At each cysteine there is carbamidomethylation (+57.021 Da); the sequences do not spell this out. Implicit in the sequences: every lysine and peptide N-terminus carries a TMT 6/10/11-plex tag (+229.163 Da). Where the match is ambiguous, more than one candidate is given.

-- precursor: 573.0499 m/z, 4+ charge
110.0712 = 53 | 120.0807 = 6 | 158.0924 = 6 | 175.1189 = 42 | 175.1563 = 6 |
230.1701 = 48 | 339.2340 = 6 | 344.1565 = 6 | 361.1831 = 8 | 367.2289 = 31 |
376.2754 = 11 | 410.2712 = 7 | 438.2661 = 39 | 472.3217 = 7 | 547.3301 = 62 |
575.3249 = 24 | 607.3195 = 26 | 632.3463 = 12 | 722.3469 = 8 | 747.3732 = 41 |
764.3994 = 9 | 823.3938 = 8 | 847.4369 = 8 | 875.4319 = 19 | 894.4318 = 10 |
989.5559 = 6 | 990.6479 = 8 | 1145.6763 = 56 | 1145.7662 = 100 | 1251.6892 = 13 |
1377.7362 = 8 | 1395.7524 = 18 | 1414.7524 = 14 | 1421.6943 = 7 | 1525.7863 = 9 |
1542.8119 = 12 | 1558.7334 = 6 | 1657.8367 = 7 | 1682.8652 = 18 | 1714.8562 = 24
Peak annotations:
110.0712  imm H
120.0807  imm F
158.0924  y1-NH3
175.1189  y1
230.1701  intact tag
339.2340  a1
344.1565  y3-NH3
361.1831  y3
367.2289  b1
410.2712  a2
438.2661  b2
547.3301  a3
575.3249  b3
607.3195  y5
632.3463  b4
722.3469  y6
747.3732  b5
823.3938  y7
847.4369  a6
875.4319  b6
894.4318  y8
1251.6892  y9
1377.7362  b8-H2O
1395.7524  b8
1414.7524  y10
1525.7863  y11-NH3
1542.8119  y11
1657.8367  y12
1682.8652  b11
1714.8562  y13
Possible identities:
#1 HAHGDQYKATDFVADR 99%
Calculated monoisotopic mass: 2288.1704 Da | Precursor error: +0.1 ppm | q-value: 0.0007 | Protein's organism: Homo sapiens | Neutral mass: 2288.170 Da | Residues whose order the peaks leave open: F12-V13, A14-D15

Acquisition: The origin of the sample is Homo sapiens. Sample details: material: esophageal biopsy; multiplexed: Barrett's esophagus, paired adjacent normal and non-Barrett's control biopsies. Cleavage enzyme: trypsin. Spectra were acquired on Q Exactive HF-X. Note that fragments of known charge are reported as if singly charged.